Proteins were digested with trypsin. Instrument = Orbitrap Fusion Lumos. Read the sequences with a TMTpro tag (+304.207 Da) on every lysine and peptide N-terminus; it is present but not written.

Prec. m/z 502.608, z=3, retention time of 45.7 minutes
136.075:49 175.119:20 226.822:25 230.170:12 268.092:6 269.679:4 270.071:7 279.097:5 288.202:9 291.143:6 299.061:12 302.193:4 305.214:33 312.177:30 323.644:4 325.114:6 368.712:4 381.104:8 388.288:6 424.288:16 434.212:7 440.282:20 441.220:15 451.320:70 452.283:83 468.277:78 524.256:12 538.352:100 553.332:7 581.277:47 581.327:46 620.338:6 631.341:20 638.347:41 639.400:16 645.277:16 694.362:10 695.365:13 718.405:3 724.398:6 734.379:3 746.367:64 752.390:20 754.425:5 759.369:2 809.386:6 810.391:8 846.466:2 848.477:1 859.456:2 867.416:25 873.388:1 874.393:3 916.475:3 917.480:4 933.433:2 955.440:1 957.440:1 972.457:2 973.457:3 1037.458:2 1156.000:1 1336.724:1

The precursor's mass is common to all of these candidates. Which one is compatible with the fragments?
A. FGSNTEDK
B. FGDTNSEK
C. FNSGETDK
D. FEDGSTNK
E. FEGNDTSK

It's E: FEGNDTSK.

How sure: very high, 99%
Peak annotations: 269.679 y2++ | 305.214 intact tag | 368.712 y4-H2O++ | 424.288 a1 | 451.320 y1 | 452.283 b1 | 538.352 y2 | 553.332 a2 | 581.327 b2 | 620.338 b3-H2O | 638.347 b3 | 639.400 y3 | 724.398 a4 | 734.379 b4-H2O | 752.390 b4 | 754.425 y4 | 867.416 b5
Likely also present: YYDLGM(+15.99)EHR, 3+, precursor 501.91. Ions: 175.119 y1 | 312.177 y2 | 441.220 y3 | 631.341 b2 | 645.277 y5 | 746.367 b3 | 859.456 b4 | 873.388 y7 | 916.475 b5